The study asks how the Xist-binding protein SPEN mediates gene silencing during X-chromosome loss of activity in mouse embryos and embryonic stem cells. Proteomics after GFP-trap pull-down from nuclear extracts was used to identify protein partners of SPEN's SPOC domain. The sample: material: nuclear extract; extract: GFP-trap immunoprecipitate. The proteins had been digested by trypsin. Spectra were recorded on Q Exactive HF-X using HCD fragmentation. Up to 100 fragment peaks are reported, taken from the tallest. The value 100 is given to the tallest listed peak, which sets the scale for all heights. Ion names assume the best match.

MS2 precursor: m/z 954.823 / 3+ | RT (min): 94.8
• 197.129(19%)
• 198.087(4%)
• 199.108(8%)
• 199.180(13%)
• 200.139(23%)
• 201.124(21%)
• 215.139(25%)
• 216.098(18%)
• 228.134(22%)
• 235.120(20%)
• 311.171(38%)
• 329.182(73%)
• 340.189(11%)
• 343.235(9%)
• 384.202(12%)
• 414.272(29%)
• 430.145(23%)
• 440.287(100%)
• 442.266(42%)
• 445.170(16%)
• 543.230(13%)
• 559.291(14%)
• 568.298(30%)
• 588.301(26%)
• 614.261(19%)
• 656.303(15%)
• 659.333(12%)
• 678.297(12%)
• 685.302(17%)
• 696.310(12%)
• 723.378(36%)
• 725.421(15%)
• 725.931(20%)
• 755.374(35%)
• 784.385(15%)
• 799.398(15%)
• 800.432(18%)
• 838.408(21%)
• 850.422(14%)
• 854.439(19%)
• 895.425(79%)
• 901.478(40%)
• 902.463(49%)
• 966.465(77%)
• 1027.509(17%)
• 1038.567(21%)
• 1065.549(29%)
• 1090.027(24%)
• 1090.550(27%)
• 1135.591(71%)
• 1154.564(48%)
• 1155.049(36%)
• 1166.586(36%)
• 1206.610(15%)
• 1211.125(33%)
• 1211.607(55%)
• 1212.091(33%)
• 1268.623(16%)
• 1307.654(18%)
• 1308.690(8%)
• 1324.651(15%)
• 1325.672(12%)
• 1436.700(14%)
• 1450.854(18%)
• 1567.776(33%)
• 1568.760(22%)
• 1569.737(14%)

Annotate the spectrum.
343.24: y3 +PVK
440.29: y4 +P
800.43: y7 +MTQ
901.48: y8 +T
1135.59: y10 +PH
568.30: y10(2+)
1206.61: y11 +A
1307.65: y12 +T
1436.70: y13 +E
1567.78: y14 +M
784.39: y14(2+)
902.46: y16(2+) +HV
1090.03: y19(2+) +EVF
1154.56: y20(2+) +E
1211.13: y21(2+) +L
1324.65: y23(2+) +NL
215.14: b2 +LT
329.18: b3 +N
442.27: b4 +L
1212.09: b21(2+)
559.29: y10-18(2+)
197.13: b2-18
311.17: b3-18
414.27: a4
198.09: int(TN-18)
200.14: int(NL-28)
216.10: int(TN)
228.13: int(NL)
235.12: int(PH)
384.20: int(VFH)
696.31: int(PHTMTQ)

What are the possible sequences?
LTNLLEEVFHVMETAPHTMTQPPVK
Estimated confidence: very strong, 99%

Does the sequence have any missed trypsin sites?
Missed cleavages: none.

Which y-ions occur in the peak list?
y3, y4, y7, y8, y10, y11, y12, y13, y14, y16, y19, y20, y21 and y23.

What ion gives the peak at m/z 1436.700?
Assignment for m/z 1436.700: y13, i.e. the last 13 residues (ETAPHTMTQPPVK), charge 1+.